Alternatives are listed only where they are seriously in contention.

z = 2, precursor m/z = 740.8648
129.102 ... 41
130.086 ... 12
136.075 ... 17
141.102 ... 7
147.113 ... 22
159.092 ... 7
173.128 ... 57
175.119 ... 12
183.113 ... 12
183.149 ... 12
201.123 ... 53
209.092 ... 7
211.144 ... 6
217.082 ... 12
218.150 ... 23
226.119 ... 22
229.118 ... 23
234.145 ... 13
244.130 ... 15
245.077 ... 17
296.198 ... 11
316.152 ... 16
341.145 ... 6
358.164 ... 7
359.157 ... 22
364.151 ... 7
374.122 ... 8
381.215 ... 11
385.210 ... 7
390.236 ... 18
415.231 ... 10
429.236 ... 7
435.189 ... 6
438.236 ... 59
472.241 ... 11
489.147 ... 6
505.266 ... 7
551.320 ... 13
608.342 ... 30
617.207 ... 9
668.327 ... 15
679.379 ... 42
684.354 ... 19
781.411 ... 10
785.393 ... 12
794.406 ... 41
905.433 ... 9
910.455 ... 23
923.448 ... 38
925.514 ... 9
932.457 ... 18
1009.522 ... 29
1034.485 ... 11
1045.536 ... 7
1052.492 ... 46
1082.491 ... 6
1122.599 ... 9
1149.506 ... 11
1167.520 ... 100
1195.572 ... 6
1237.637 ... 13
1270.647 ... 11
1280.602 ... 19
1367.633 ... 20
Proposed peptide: LSIN(+0.98)EEN(+0.98)AGIGYAK, very strong
Modifications: deamidation on N4 and deamidation on N7
Monoisotopic mass: 1479.7093 Da
Error: +3.9 ppm
Backbone bonds with an ion: 13 of 13
Order not shown by the fragments: none
Ions assigned: [(1167.520, "y_11"), (438.236, "y_4"), (173.128, "a_2"), (201.123, "b_2"), (1052.492, "y_10"), (679.379, "y_7"), (794.406, "y_8"), (129.102, "y_1-H2O"), (923.448, "y_9"), (608.342, "y_6"), (218.150, "y_2"), (229.118, "int IN(+0.98)"), (147.113, "y_1"), (1367.633, "y_13"), (1280.602, "y_12"), (245.077, "int N(+0.98)E"), (136.075, "imm. Y"), (316.152, "int SIN(+0.98)"), (551.320, "y_5"), (217.082, "int N(+0.98)E-CO"), (130.086, "y_1-NH3"), (183.113, "b_2-H2O"), (1034.485, "y_10-H2O"), (1149.506, "y_11-H2O"), (381.215, "y_3"), (296.198, "b_3-H2O"), (905.433, "y_9-H2O"), (374.122, "int N(+0.98)EE"), (429.236, "b_4"), (358.164, "int IN(+0.98)E"), (489.147, "int N(+0.98)EEN(+0.98)")]

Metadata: Recorded for this sample: organism: Pseudodiploria clivosa; material: coral nubbin (tissue with skeleton). Proteins were cut into peptides with trypsin. The instrument was Orbitrap Fusion Lumos.